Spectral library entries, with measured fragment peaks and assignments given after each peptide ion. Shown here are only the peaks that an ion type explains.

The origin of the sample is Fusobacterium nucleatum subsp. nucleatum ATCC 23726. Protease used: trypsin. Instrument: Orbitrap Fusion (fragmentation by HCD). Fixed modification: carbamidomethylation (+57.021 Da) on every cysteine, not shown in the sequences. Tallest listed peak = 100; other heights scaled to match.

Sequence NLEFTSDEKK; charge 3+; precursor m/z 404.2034
120.081: 62 [imm. F] / 129.102: 100 [y1-H2O] / 130.086: 37 [y1-NH3] / 147.113: 85 [y1] / 193.624: 38 [y3-H2O²⁺]
200.140: 55 [a2] / 202.629: 6 [y3²⁺] / 211.109: 17 [b2-NH3] / 228.135: 11 [b2] / 257.197: 8 [y2-H2O]
275.209: 27 [y2] / 286.104: 5 [int(TSD-H2O)] / 303.663: 10 [y5²⁺] / 304.114: 6 [int(TSD)] / 354.182: 10 [y6²⁺]
386.239: 17 [y3-H2O] / 427.720: 4 [y7²⁺] / 483.237: 6 [y8-H2O²⁺] / 519.282: 18 [y4] / 588.298: 8 [y5-H2O]
606.319: 64 [y5] / 692.337: 5 [b6] / 707.358: 34 [y6] / 854.424: 6 [y7]
Estimated confidence: firm, 99%

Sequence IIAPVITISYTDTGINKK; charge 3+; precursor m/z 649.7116
199.181: 100 [a2] / 227.176: 55 [b2] / 268.167: 32 [int(APV)] / 298.212: 9 [b3] / 310.215: 23 [int(PVI)]
381.251: 9 [int(IAPV)] / 389.252: 26 [y3] / 559.358: 12 [y5] / 660.403: 31 [y6] / 670.859: 11 [y12²⁺]
727.409: 15 [y13²⁺] / 859.456: 15 [y8-NH3] / 876.483: 31 [y8] / 1039.544: 27 [y9] / 1126.579: 65 [y10]
1239.656: 23 [y11] / 1340.712: 41 [y12] / 1453.801: 14 [y13]
Estimated confidence: firm, 99%

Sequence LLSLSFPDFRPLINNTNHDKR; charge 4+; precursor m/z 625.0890
173.129: 64 [int(LS-CO)] / 175.119: 18 [y1] / 183.115: 2 [int(LS-H2O)] / 199.181: 72 [a2] / 201.124: 34 [int(LS)]
207.113: 28 [int(SF-CO)] / 213.087: 2 [int(PD)] / 227.176: 27 [b2] / 235.108: 4 [int(SF)] / 270.146: 20 [int(SLS-H2O)]
286.191: 2 [y2-NH3] / 288.156: 20 [int(SLS)] / 296.199: 12 [b3-H2O] / 303.215: 62 [y2] / 314.207: 8 [b3]
418.237: 4 [y3] / 516.257: 4 [int(PDFR)] / 542.296: 15 [y13³⁺] / 555.302: 5 [y4] / 612.991: 25 [y15³⁺]
661.346: 3 [y11²⁺] / 662.015: 7 [y16³⁺] / 662.346: 11 [y16³⁺+i] / 669.348: 8 [y5] / 726.392: 3 [int(PDFRPL)]
728.719: 3 [y18³⁺] / 739.406: 2 [y12²⁺] / 770.392: 6 [y6] / 804.428: 9 [y13-NH3²⁺] / 804.932: 11 [y13-NH3²⁺+i]
812.938: 66 [y13²⁺] / 855.488: 2 [b15-H2O²⁺] / 861.946: 3 [y14-NH3²⁺] / 870.450: 9 [y14²⁺] / 884.428: 3 [y7]
910.467: 17 [y15-NH3²⁺] / 918.980: 100 [y15²⁺] / 983.987: 3 [y16-NH3²⁺] / 992.510: 14 [y16²⁺] / 998.475: 6 [y8]
1027.511: 9 [y17-NH3²⁺] / 1036.024: 50 [y17²⁺] / 1111.575: 2 [y9] / 1321.690: 6 [y11]
Estimated confidence: firm, 99%

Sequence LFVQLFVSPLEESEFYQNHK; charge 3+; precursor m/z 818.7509
157.096: 4 [int(SP-CO)] / 183.149: 15 [int(PL-CO)] / 185.092: 6 [int(SP)] / 187.107: 4 [int(VS)] / 211.145: 10 [int(PL)]
214.155: 13 [int(QL-CO)] / 219.150: 18 [int(FV-CO)] / 228.135: 33 [int(VQ)] / 233.165: 88 [a2] / 242.150: 14 [int(QL)]
247.145: 15 [int(FV)] / 252.108: 4 [int(NH)] / 261.160: 100 [b2] / 284.172: 14 [y2] / 298.176: 8 [int(SPL)]
334.176: 7 [int(FVS)] / 340.187: 16 [int(PLE)] / 341.217: 16 [int(VQL)] / 360.229: 17 [b3] / 375.205: 11 [int(FVQ)]
381.187: 5 [y3-NH3] / 389.221: 17 [int(QLF)] / 398.215: 13 [y3] / 427.221: 9 [int(SPLE)] / 469.233: 10 [int(PLEE)]
471.265: 7 [b4-NH3] / 488.288: 20 [b4] / 509.251: 9 [y4-NH3] / 526.276: 12 [y4] / 601.372: 6 [b5]
655.791: 5 [y10²⁺] / 689.339: 19 [y5] / 712.338: 3 [y11²⁺] / 748.433: 4 [b6] / 751.848: 5 [y12-H2O²⁺]
752.349: 10 [y12-NH3²⁺] / 760.858: 37 [y12²⁺] / 795.871: 7 [y13-NH3²⁺] / 804.374: 25 [y13²⁺] / 836.411: 22 [y6]
853.918: 3 [y14²⁺] / 927.431: 5 [y15²⁺] / 965.446: 11 [y7] / 1034.480: 4 [y8-H2O] / 1035.455: 10 [y8-NH3]
1052.480: 29 [y8] / 1163.514: 7 [y9-H2O] / 1164.496: 7 [y9-NH3] / 1181.523: 30 [y9] / 1292.544: 8 [y10-H2O]
1293.539: 8 [y10-NH3] / 1310.560: 27 [y10] / 1423.645: 9 [y11] / 1503.693: 8 [y12-NH3] / 1520.702: 36 [y12]
1590.694: 6 [y13-NH3] / 1607.734: 19 [y13] / 1706.801: 4 [y14]
Estimated confidence: firm, 99%